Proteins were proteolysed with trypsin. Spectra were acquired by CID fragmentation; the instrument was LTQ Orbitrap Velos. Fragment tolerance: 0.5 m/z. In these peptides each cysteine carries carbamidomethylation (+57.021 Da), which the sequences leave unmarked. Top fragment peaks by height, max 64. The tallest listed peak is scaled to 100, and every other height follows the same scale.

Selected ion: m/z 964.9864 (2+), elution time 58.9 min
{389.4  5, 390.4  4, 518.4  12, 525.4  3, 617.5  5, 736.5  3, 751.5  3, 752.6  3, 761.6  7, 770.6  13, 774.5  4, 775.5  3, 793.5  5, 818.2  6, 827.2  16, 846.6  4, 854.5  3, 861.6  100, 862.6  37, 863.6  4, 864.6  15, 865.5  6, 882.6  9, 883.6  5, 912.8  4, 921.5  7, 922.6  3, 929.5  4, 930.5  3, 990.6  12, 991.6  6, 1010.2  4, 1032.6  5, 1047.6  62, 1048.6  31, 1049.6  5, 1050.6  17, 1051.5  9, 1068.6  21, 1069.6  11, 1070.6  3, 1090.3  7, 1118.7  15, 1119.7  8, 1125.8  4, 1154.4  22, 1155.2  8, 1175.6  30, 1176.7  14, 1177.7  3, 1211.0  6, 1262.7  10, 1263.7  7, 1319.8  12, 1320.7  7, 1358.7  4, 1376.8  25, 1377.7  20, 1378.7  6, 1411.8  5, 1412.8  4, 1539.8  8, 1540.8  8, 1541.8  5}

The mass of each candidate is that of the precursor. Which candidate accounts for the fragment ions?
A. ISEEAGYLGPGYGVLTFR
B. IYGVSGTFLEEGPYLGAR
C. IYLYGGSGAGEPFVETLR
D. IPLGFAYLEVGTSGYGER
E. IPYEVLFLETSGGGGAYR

Answer: C

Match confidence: confident
Identified fragments: 389.4: y3; 518.4: y4; 525.4: a4; 617.5: y5; 736.5: b7-18; 770.6: y15(2+); 793.5: b8-18; 827.2: y16(2+); 854.5: a9; 861.6: y7; 862.6: y7+i; 864.6: b9-18; 865.5: b9-18+i; 882.6: b9; 883.6: b9+i; 921.5: b10-18; 922.6: b10-18+i; 990.6: y8; 991.6: y8+i; 1047.6: y9; 1048.6: y9+i; 1050.6: b11-18; 1051.5: b11-18+i; 1068.6: b11; 1069.6: b11+i; 1118.7: y10; 1119.7: y10+i; 1175.6: y11; 1176.7: y11+i; 1262.7: y12; 1263.7: y12+i; 1319.8: y13; 1320.7: y13+i; 1358.7: y14-18; 1376.8: y14; 1377.7: y14+i; 1411.8: b14; 1412.8: b14+i; 1539.8: y15; 1540.8: b15; 1541.8: b15+i